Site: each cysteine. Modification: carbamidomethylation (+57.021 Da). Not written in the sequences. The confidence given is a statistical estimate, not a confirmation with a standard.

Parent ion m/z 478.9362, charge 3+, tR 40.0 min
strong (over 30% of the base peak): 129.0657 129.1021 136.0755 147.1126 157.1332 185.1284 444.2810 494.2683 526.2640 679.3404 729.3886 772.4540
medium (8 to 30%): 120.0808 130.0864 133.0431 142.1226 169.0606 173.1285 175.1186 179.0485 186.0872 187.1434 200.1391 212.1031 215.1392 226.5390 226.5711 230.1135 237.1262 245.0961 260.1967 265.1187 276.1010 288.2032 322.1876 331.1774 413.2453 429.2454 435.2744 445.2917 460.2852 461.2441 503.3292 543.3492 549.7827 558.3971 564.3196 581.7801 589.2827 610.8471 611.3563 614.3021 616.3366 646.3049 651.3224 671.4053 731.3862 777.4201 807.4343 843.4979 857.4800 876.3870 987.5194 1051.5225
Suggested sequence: LTYTVKPGDTLAR
Certainty: leaning
Neutral mass: 1433.787 Da
Explained peaks:
m/z 136.0755: imm Y
m/z 175.1186: y(1)
m/z 187.1434: a(2)
m/z 215.1392: b(2)
m/z 429.2454: y(8) 2+
m/z 460.2852: y(4)
m/z 461.2441: b(4)-H2O
m/z 729.3886: y(7)
m/z 857.4800: y(8)

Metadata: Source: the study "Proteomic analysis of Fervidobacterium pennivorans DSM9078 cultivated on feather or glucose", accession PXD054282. The biological source of the sample is Fervidobacterium pennivorans DSM 9078. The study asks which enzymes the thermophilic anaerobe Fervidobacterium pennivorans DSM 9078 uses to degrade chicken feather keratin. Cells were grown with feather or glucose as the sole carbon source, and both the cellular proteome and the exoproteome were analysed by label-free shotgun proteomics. Recorded for this sample: strain: DSM 9078; genome: CP003260. Proteins were subjected to digestion with trypsin. Tandem mass spectra were obtained on Orbitrap Exploris 480.